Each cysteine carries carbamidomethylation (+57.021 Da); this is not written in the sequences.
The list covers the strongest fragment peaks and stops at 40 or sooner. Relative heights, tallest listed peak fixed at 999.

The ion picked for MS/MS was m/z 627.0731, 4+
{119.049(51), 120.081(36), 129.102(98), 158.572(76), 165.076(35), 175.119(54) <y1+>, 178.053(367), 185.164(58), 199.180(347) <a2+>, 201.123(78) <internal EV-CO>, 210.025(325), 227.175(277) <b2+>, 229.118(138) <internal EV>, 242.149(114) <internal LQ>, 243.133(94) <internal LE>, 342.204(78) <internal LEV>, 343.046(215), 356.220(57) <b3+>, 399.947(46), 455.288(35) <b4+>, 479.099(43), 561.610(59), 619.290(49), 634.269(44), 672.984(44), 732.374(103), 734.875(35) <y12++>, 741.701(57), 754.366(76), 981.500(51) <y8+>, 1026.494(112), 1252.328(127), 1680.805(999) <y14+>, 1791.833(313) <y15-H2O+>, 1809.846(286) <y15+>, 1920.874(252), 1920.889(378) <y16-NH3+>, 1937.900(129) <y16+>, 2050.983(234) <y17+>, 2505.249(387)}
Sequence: ILEVLQEPDNHHVSAEDLYKR
Confidence: 0.90
Formula: C110H173N31O36; Matched intensity: 58%; Cleavages seen: 9 of 20; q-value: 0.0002; Organism: Escherichia coli; Precursor neutral mass: 2504.263 Da

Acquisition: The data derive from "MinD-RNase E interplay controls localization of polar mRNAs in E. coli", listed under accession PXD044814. The sample comes from Escherichia coli. The sample: strain: chi1488 (minicell-producing); material: minicells (cell poles); extract: anti-GFP pull-down of MS2-GFP-bound RNA, on-bead tryptic digest. For digestion, trypsin was used. The peptides were measured on Q Exactive Plus. The peak lists were processed by MaxQuant, which moves fragments of known charge to their 1+ m/z.